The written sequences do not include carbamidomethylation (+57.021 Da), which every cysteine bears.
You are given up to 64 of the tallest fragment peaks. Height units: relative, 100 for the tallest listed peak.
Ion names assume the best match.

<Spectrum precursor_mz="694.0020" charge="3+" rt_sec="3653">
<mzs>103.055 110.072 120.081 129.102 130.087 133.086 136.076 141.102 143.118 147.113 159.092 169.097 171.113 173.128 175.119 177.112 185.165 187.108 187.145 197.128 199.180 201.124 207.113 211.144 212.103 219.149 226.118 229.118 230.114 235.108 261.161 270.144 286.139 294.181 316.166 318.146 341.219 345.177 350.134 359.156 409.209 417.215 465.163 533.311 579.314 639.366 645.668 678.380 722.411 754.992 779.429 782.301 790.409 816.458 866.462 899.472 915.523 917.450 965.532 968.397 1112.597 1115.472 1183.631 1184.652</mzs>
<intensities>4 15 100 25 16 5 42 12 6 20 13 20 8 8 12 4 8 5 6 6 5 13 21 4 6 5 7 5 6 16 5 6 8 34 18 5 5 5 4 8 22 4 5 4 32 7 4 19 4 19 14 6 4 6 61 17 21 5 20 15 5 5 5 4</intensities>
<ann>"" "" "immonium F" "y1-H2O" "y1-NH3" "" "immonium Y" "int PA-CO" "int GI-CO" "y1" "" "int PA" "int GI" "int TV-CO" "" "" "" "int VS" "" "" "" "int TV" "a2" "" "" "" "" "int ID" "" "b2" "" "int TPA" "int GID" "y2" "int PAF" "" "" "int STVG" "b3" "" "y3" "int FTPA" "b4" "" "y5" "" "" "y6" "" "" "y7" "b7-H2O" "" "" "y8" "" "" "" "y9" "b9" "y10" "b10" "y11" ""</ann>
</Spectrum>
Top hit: YADDSFTPAFVSTVGIDFK 99%
Modifications: none
Chemical formula: C97H138N20O31
Explained intensity: 73%
Bond coverage: 13 of 18
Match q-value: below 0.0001
Measured neutral mass: 2078.984 Da

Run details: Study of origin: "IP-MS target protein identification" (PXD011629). The peptides come from proteins digested with trypsin. These are HCD spectra.